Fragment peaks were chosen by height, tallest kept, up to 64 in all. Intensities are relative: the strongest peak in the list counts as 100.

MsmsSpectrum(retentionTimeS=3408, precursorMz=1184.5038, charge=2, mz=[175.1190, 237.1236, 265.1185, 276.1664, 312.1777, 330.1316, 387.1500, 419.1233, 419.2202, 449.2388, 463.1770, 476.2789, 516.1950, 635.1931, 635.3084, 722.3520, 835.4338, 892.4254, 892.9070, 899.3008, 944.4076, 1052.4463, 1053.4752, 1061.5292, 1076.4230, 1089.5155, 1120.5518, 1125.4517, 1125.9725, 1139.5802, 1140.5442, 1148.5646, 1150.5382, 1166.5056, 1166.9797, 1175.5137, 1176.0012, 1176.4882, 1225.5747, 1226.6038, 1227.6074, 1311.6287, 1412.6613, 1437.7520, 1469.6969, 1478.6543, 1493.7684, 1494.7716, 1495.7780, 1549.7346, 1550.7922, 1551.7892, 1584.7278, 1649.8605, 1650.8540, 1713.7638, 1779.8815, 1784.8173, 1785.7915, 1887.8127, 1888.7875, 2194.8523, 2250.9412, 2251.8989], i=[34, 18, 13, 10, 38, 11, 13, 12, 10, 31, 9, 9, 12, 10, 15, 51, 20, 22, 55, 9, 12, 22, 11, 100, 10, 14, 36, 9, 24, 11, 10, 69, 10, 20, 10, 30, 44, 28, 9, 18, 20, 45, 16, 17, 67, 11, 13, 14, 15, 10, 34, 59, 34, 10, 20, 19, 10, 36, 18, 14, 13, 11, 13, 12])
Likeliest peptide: TYSEC[Propionamide]EDGTYSPEISWHHR (confidence 75%)
Fragment matches: y(1) 175.12, a(2) 237.12, b(2) 265.12, y(2) 312.18, int. C[Propionamide]ED 419.12, y(3) 449.24, b(4)-H2O 463.18, y(4) 635.31, y(5) 722.35, y(6) 835.43, b(7) 899.30, y(15)++ 944.41, y(17)++ 1052.45, y(8) 1061.53, y(18)-NH3++ 1125.45, y(9) 1148.56, parent-NH3++ 1176.00, y(10) 1311.63, y(11) 1412.66, y(12) 1469.70, y(13) 1584.73, y(14) 1713.76, y(15) 1887.81

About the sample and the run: The biological material was derived from Homo sapiens. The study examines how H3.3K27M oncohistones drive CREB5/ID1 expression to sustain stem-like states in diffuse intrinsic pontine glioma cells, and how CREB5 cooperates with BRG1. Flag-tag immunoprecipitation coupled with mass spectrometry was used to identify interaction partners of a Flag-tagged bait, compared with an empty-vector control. Experimental condition: material: anti-Flag immunoprecipitate from whole-cell lysate; extract: Flag affinity pull-down, SDS-PAGE gel bands. Digestion was done with trypsin. Peptides were fragmented with HCD and the spectra were recorded on Q Exactive HF.